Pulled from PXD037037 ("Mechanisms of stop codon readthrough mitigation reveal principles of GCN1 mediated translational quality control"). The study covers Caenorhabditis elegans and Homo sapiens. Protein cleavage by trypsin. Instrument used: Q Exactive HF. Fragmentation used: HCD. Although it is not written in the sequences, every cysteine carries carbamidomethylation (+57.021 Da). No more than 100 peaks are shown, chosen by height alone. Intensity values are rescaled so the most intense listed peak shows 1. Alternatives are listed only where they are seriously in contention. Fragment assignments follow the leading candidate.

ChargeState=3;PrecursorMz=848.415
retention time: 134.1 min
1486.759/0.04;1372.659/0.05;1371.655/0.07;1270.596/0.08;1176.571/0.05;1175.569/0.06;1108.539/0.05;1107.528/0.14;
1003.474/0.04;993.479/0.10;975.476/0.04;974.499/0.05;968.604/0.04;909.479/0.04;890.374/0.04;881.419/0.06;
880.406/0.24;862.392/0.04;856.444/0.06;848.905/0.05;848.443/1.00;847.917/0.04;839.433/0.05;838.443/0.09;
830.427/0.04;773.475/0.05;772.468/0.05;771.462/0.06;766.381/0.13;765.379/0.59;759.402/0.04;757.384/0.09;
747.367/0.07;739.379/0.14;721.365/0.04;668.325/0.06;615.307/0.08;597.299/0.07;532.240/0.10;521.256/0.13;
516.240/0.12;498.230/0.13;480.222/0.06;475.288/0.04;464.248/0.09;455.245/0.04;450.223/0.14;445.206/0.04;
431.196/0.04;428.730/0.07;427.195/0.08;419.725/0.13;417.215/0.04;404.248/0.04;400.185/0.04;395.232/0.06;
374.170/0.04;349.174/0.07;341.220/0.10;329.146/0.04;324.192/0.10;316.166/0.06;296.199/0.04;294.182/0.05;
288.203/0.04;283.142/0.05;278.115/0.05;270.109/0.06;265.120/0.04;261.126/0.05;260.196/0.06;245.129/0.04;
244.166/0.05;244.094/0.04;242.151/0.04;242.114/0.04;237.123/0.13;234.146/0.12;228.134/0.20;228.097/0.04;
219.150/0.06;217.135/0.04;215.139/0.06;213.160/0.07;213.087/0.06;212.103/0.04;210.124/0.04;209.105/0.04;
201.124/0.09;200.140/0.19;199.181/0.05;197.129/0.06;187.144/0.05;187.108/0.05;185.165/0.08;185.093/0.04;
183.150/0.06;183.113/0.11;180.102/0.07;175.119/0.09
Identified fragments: 185.093 (int(DP-CO)) | 185.165 (int(VL-CO)) | 187.108 (int(SV)) | 200.140 (a2) | 210.124 (b2-H2O) | 213.087 (int(DP)) | 213.160 (int(VL)) | 217.135 (int(PF-CO)) | 228.134 (b2) | 234.146 (y2) | 237.123 (int(TY-CO)) | 242.151 (int(LAG)) | 245.129 (int(PF)) | 265.120 (int(TY)) | 278.115 (int(YN)) | 316.166 (int(PFA)) | 324.192 (b3-NH3) | 341.220 (b3) | 349.174 (y3) | 395.232 (b4-NH3) | 417.215 (int(PFAT)) | 431.196 (int(DPFA)) | 450.223 (y4) | 521.256 (y5) | 532.240 (int(PFATD)) | 668.325 (y6) | 739.379 (b9-H2O) | 747.367 (y7-H2O) | 757.384 (b9) | 765.379 (y7) | 766.381 (y7 isotope) | 838.443 (b10-H2O) | 839.433 (b10-NH3) | 856.444 (b10) | 862.392 (y8-H2O) | 880.406 (y8) | 909.479 (b11-H2O) | 975.476 (y9-H2O) | 993.479 (y9) | 1107.528 (y10) | 1108.539 (y10 isotope) | 1270.596 (y11) | 1371.655 (y12) | 1372.659 (y12 isotope)
Peptide matches:
#1 QVLAGGSGSVASSATYNIDPFATDSK, very strong, 99%
Calculated mass: 2542.2187 Da
Backbone bonds with an ion: 15 of 25
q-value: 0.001
From protein: Fatty acid synthase (fasn-1, P91871)
Species: Caenorhabditis elegans
Residues the ladder does not order: Q1-V2, A4-S9, A11-A14, S25-K26